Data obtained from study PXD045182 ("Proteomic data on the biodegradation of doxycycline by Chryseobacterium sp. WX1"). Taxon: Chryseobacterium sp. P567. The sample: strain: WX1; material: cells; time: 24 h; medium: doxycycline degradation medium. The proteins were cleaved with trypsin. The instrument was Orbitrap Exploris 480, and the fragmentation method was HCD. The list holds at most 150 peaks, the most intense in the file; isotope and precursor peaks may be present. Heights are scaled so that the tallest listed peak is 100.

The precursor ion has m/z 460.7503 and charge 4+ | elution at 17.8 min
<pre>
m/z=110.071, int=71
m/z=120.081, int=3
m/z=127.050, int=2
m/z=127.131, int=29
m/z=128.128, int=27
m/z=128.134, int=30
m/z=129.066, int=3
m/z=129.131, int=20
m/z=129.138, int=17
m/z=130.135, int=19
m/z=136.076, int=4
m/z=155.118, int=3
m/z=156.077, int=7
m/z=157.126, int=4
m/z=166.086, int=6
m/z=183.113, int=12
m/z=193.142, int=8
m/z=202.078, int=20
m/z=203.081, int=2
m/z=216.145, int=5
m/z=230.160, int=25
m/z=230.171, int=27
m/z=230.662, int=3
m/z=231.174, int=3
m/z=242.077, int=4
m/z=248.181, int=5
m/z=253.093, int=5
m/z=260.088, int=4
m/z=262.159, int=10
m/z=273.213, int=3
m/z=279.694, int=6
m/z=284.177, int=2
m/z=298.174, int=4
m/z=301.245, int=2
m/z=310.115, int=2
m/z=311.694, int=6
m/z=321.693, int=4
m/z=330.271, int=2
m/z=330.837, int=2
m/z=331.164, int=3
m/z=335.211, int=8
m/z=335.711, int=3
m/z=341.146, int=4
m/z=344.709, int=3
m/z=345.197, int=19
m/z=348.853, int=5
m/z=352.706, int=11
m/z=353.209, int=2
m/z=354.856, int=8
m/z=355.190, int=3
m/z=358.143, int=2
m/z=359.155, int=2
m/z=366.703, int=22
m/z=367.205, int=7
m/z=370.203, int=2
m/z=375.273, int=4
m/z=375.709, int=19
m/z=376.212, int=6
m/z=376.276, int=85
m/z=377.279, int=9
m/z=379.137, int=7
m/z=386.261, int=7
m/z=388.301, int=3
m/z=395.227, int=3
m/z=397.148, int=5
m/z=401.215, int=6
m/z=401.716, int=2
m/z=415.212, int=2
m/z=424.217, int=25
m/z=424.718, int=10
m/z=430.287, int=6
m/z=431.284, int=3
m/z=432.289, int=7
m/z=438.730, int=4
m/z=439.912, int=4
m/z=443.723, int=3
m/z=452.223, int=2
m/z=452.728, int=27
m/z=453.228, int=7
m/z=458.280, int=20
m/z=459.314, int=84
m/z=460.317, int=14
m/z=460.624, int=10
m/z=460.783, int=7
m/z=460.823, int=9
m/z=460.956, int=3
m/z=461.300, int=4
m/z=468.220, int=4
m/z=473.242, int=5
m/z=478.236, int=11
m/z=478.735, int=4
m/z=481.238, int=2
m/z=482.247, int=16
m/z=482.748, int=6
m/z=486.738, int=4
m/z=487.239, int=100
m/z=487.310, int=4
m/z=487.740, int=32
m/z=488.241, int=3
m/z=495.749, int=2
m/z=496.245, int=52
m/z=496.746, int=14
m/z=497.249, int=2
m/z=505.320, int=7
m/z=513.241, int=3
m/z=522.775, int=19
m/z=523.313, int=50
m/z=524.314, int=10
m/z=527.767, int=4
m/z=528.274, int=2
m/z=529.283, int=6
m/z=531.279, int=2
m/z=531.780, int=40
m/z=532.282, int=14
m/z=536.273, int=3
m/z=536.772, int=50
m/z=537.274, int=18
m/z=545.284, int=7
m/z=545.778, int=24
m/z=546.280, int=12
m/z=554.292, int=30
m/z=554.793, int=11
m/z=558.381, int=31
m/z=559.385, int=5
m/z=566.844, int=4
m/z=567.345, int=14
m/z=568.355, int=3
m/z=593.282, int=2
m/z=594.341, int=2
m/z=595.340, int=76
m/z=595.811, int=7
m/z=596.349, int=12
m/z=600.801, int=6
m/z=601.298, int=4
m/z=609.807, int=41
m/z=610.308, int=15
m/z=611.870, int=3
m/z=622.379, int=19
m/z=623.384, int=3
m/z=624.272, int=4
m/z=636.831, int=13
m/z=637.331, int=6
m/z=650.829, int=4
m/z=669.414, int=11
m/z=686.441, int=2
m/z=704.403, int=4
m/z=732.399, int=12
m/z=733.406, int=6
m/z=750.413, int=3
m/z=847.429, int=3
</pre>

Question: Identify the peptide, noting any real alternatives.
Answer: (+229.16)-DLHHN(+0.98)GSVQVM(+15.99)K(+229.16)
Estimated confidence: firm, 99%

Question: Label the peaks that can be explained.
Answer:
  487.239 b7-H2O++
  376.276 y1
  459.314 y2-CH4SO
  595.340 b3
  110.071 imm. H
  496.245 b7++
  523.313 y2
  536.772 b8-H2O++
  609.807 b9++
  487.740 b7-H2O++ 13C
  558.381 y3-CH4SO
  128.134 reporter ion
  127.131 reporter ion
  452.728 b6++
  230.171 cleaved tag
  128.128 reporter ion
  230.160 y2-CH4SO++
  424.217 b5++
  545.778 b8++
  366.703 b4++
  458.280 b2
  129.131 reporter ion
  130.135 reporter ion
  622.379 y3
  345.197 b1
  537.274 b8-H2O++ 13C
  129.138 reporter ion
  610.308 b9++ 13C
  567.345 a3
  496.746 b7++ 13C
  460.317 y2-CH4SO 13C
  732.399 b4
  546.280 b8++ 13C
  596.349 b3 13C
  424.718 b5++ 13C
  262.159 y2++
  524.314 y2 13C
  377.279 y1 13C
  453.228 b6++ 13C
  367.205 b4++ 13C
  311.694 y3++
  733.406 b4 13C
  430.287 a2
  279.694 y3-CH4SO++
  600.801 b9-H2O++
  253.093 int HN(+0.98)
  397.148 int HN(+0.98)GS
  559.385 y3-CH4SO 13C
  601.298 b9-H2O++ 13C
  242.077 int N(+0.98)GS-H2O
  260.088 int N(+0.98)GS
  650.829 b10-NH3++
  298.174 b3++
  704.403 a4
  443.723 b6-H2O++
  623.384 y3 13C
  331.164 b7+++
  847.429 b5
  488.241 b7-H2O++ 13C2
  231.174 cleaved tag 13C
  230.662 y2-CH4SO++ 13C
  497.249 b7++ 13C2
  686.441 y4-CH4SO
  359.155 int N(+0.98)GSV
  415.212 b5-H2O++
  310.115 int HN(+0.98)G

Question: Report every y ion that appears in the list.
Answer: y1, y2 and y3.

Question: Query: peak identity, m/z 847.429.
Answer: It is b5 at m/z 847.429: the first 5 residues (DLHHN), charge 1+.

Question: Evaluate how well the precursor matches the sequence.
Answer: The theoretical m/z is 460.7501, which gives an error of +0.3 ppm.